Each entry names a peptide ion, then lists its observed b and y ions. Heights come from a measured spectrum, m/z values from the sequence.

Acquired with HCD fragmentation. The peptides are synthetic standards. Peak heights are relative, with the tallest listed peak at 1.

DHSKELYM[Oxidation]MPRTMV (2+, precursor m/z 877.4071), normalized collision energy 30
253.093 / 1.00 b2
340.125 / 0.31 b3
468.220 / 0.13 b4
597.263 / 0.16 b5
603.328 / 0.36 y5
710.347 / 0.19 b6
734.369 / 0.19 y6
751.364 / 0.14 y12 2+
818.868 / 0.06 b13 2+
819.894 / 0.40 y13 2+
873.410 / 0.06 b7
881.404 / 0.17 y7
1020.445 / 0.04 b8
1044.468 / 0.23 y8
1157.552 / 0.22 y9
1286.594 / 0.19 y10
1414.689 / 0.09 y11
1501.721 / 0.10 y12

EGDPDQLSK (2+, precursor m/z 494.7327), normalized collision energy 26
147.113 / 0.09 y1
187.071 / 0.01 b2
234.145 / 0.25 y2
302.098 / 0.04 b3
344.187 / 1.00 y6 2+
347.229 / 0.14 y3
401.701 / 0.10 y7 2+
475.287 / 0.09 y4
590.314 / 0.18 y5
687.367 / 0.60 y6
802.394 / 0.07 y7
859.416 / 0.06 y8

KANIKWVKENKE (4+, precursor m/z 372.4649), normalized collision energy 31
148.060 / 1.00 y1
200.139 / 0.37 b2
276.155 / 0.42 y2
314.182 / 0.37 b3
324.172 / 0.21 y5 2+
373.706 / 0.26 y6 2+
390.198 / 0.37 y3
427.266 / 0.26 b4
429.907 / 0.16 y10 3+
453.586 / 0.63 y11 3+
466.745 / 0.68 y7 2+
519.241 / 0.58 y4
530.793 / 0.58 y8 2+
587.335 / 0.21 y9 2+
644.356 / 0.16 y10 2+
647.336 / 0.68 y5
746.404 / 0.32 y6
932.484 / 0.16 y7

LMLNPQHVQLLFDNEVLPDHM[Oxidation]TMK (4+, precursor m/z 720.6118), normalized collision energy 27
147.113 / 0.07 y1
245.132 / 0.84 b2
358.216 / 0.11 b3
363.181 / 0.04 y9 3+
438.191 / 0.30 y7 2+
472.259 / 0.13 b4
494.733 / 0.16 y8 2+
526.236 / 0.04 y4
531.282 / 0.04 b9 2+
544.267 / 0.11 y9 2+
587.824 / 0.07 b10 2+
608.789 / 0.05 y10 2+
663.295 / 0.05 y5
665.810 / 0.12 y11 2+
697.370 / 0.05 b6
717.900 / 0.04 b12 2+
723.324 / 0.10 y12 2+
771.045 / 0.04 y19 3+
796.858 / 0.17 y13 2+
803.396 / 1.00 y20 3+
832.435 / 0.11 b14 2+
834.429 / 0.06 b7
841.410 / 0.54 y21 3+
853.400 / 0.15 y14 2+
875.375 / 0.93 y7
879.105 / 0.93 y22 3+
896.956 / 0.15 b15 2+
909.942 / 0.10 y15 2+
922.785 / 0.17 y23 3+
933.497 / 0.05 b8
946.490 / 0.05 b16 2+
973.971 / 0.11 y16 2+
988.459 / 0.34 y8
1023.505 / 0.09 y17 2+
1061.556 / 0.05 b9
1087.527 / 0.12 y9
1092.035 / 0.09 y18 2+
1174.640 / 0.06 b10
1204.590 / 0.12 y20 2+

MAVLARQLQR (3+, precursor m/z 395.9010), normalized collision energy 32
175.119 / 0.18 y1
203.085 / 0.12 b2
302.153 / 0.01 b3
303.178 / 0.02 y2
386.233 / 0.10 y6 2+
416.262 / 0.03 y3
442.775 / 0.31 y7 2+
492.309 / 0.64 y8 2+
527.828 / 1.00 y9 2+
544.320 / 0.06 y4

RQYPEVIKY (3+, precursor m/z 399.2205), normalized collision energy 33
182.081 / 0.45 y1
285.167 / 0.67 b2
310.176 / 0.45 y2
374.716 / 0.04 y6 2+
423.260 / 0.12 y3
443.743 / 0.15 b7 2+
448.230 / 1.00 b3
507.790 / 0.27 b8 2+
522.329 / 0.06 y4
545.283 / 0.03 b4
651.371 / 0.06 y5
674.326 / 0.19 b5
748.424 / 0.06 y6
773.394 / 0.01 b6
886.478 / 0.01 b7